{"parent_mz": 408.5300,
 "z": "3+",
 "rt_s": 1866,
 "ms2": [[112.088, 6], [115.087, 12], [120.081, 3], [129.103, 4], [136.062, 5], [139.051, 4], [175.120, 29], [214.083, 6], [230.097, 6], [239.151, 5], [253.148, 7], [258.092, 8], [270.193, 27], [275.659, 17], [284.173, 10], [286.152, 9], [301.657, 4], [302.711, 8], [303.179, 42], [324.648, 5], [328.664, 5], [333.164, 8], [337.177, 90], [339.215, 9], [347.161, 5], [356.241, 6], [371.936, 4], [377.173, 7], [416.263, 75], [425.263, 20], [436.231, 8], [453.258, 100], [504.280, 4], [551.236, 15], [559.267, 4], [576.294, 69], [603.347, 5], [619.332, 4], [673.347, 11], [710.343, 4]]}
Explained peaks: 175.120 y1 +R | 303.179 y2 +Q | 416.263 y3 +I | 576.294 y4 +C(cam) | 673.347 y5 +P | 337.177 y5^2+ | 270.193 b2 +RL | 551.236 b4 +S(ph)N | 324.648 b5^2+ +P | 286.152 y2-NH3 | 559.267 y4-NH3 | 328.664 y5-NH3^2+ | 339.215 b3-H3PO4 | 453.258 b4-H3PO4 | 275.659 b5-H3PO4^2+ | 710.343 b6-H3PO4 | 230.097 PC(cam)-CO internal | 258.092 PC(cam) internal | 112.088 R-NH3 immonium
Best hit: RLS(ph)NPC(cam)IQR 0.99
PTMs: phosphorylation on S3 and carbamidomethylation on C6
Share of listed intensity explained: 79%
Bond coverage: 6 of 8
Protein: Isoform 2 of Pleckstrin homology domain-containing family A member 1 (PLEKHA1, Q9HB21-2)
Order taken from the database: R1-L2, S3-N4

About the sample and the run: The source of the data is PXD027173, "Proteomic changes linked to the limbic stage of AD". The sample was obtained from Homo sapiens. The peptides come from proteins digested with trypsin. Mass spectrometer: Q Exactive HF. Fragmentation method: HCD.